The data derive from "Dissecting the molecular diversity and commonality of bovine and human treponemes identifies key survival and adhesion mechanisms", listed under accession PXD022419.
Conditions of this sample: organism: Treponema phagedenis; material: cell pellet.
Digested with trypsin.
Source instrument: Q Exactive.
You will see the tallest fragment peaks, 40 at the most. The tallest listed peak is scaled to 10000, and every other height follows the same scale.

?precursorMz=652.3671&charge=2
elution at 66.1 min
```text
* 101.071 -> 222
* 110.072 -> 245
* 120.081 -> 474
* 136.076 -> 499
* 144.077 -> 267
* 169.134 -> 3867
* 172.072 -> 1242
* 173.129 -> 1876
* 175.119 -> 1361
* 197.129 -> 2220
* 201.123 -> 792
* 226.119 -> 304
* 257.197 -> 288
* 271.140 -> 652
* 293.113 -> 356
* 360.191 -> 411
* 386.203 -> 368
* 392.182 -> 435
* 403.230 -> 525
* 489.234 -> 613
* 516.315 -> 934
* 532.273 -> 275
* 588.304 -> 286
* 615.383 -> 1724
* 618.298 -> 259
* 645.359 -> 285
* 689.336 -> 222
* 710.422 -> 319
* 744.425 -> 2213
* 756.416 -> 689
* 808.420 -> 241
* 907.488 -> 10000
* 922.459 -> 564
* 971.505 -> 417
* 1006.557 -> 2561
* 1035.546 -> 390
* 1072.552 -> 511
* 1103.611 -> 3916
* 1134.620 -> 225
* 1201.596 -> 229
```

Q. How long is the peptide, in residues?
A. Number of residues: 11.

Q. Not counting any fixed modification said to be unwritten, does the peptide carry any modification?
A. No.

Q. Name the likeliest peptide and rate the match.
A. SLPVYEVLLDR [firm]

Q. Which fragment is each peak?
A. 175.119 y1, 403.230 y3, 516.315 y4, 615.383 y5, 744.425 y6, 907.488 y7, 1006.557 y8, 1103.611 y9, 201.123 b2, 386.203 y3-NH3, 173.129 a2, 169.134 internal PV-CO, 197.129 internal PV, 293.113 internal YE, 360.191 internal PVY, 392.182 internal VYE, 489.234 internal PVYE, 588.304 internal PVYEV, 136.076 immonium Y

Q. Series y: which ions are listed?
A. y1, y3, y4, y5, y6, y7, y8 and y9.

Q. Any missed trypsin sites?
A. No, none.